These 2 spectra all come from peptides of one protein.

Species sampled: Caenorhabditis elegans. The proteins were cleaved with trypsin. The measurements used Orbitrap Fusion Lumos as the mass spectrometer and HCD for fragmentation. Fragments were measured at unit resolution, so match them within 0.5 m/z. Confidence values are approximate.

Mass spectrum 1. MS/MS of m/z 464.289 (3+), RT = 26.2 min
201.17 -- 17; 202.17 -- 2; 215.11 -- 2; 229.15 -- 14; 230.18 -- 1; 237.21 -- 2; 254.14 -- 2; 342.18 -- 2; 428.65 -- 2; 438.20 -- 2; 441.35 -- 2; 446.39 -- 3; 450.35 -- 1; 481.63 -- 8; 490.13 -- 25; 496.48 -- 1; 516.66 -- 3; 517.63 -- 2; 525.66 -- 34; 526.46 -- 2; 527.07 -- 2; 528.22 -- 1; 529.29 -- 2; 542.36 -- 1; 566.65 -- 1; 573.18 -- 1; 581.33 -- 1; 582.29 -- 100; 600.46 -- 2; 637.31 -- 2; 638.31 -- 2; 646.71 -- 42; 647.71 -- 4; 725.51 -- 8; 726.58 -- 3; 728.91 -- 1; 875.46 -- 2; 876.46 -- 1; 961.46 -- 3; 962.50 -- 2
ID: VEIAPRPVAGLLR - almost certain, 99%
Fragment matches: 529.29 y5; 725.51 y7; 490.13 y9 2+; 525.66 y10 2+; 582.29 y11 2+; 646.71 y12 2+; 229.15 b2; 342.18 b3; 201.17 a2 or y3 2+; 726.58 y7 M+1

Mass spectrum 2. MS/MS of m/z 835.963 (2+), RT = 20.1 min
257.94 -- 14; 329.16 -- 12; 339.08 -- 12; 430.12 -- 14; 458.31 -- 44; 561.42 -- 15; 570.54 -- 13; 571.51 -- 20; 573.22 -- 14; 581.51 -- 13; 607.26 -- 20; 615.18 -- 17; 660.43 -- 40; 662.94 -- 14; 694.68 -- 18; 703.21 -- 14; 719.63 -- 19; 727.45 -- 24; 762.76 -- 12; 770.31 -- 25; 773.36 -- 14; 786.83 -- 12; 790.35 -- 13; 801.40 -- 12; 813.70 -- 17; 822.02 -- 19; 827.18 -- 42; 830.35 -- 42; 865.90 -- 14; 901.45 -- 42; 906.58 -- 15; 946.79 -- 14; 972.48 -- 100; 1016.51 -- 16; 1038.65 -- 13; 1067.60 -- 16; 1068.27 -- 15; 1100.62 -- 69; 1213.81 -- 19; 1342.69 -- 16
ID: SLQELKAAGISQAQAR - almost certain, 99%
Fragment matches: 573.22 y5; 660.43 y6; 773.36 y7; 830.35 y8; 901.45 y9; 972.48 y10; 1100.62 y11; 1213.81 y12; 607.26 y12 2+; 1342.69 y13; 329.16 b3; 458.31 b4; 571.51 b5; 770.31 b7; 430.12 a4; 827.18 precursor-H2O 2+

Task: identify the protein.
Large ribosomal subunit protein eL13 (rpl-13, P91128).

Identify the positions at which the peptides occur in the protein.
VEIAPRPVAGLLR (44-56), SLQELKAAGISQAQAR (77-92).

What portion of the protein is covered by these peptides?
Sequence coverage is 14% (29 of 207 residues).